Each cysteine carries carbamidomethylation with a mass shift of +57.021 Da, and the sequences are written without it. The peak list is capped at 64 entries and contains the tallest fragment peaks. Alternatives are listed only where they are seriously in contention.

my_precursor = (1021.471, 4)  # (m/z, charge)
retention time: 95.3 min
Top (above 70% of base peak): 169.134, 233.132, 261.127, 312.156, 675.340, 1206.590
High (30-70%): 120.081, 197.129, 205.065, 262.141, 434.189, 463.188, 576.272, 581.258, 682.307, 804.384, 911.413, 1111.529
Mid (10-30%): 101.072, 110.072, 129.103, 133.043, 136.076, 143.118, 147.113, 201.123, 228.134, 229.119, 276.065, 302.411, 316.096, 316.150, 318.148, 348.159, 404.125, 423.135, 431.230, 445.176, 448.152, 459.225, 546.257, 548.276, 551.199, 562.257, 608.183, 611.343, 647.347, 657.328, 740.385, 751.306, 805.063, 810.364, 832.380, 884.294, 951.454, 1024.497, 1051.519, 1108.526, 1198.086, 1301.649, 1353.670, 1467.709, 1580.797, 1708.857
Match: M[Oxidation]LSDLVEFCDQM[Oxidation]GLPVDFSSAGALNK[GG]SLTQTFGDDK (very strong)
Mods: oxidation on M1, oxidation on M12 and a diglycine remnant of ubiquitin on K26; Share of listed intensity explained: 82%; Backbone bonds with an ion: 22 of 35; From protein: DIS3-like exonuclease 2 (DIS3L2, Q8IYB7); Measured neutral mass: 4081.855 Da
What each peak is: 147.113 = y1, 262.141 = y2, 434.189 = y4, 581.258 = y5, 682.307 = y6, 810.364 = y7, 911.413 = y8, 1024.497 = y9, 1111.529 = y10, 1353.670 = y11, 1467.709 = y12, 1580.797 = y13, 1708.857 = y15, 1108.526 = y20^2, 1206.590 = y22^2, 261.127 = b2, 348.159 = b3, 463.188 = b4, 576.272 = b5, 675.340 = b6, 804.384 = b7, 951.454 = b8, 129.103 = y1-18, 1198.086 = y22-17^2, 197.129 = b2-64, 445.176 = b4-18, 611.343 = b6-64, 657.328 = b6-18, 740.385 = b7-64, 233.132 = a2, 548.276 = a5, 647.347 = a6, 201.123 = int LS, 205.065 = int M[Oxidation]G, 228.134 = int LN, 229.119 = int DL, 276.065 = int CD, 312.156 = int PVD, 316.150 = int LSD, 318.148 = int M[Oxidation]GL, 404.125 = int CDQ, 423.135 = int FCD, 448.152 = int DQM[Oxidation]G, 459.225 = int PVDF, 546.257 = int PVDFS, 101.072 = imm. Q, 120.081 = imm. F, 133.043 = imm. C(cam)

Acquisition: This sample is of Homo sapiens origin. The sample: strain: U2OS; material: cells; treatment: MG132 (proteasome inhibitor); dose: 10 µM; time: 4 h; medium: DMEM with 10% fetal bovine serum; extract: diGly (K-ε-GG) antibody enrichment; fraction: pool P1. Digestion enzyme: trypsin. The mass spectrometer used was Q Exactive, with HCD as the fragmentation method.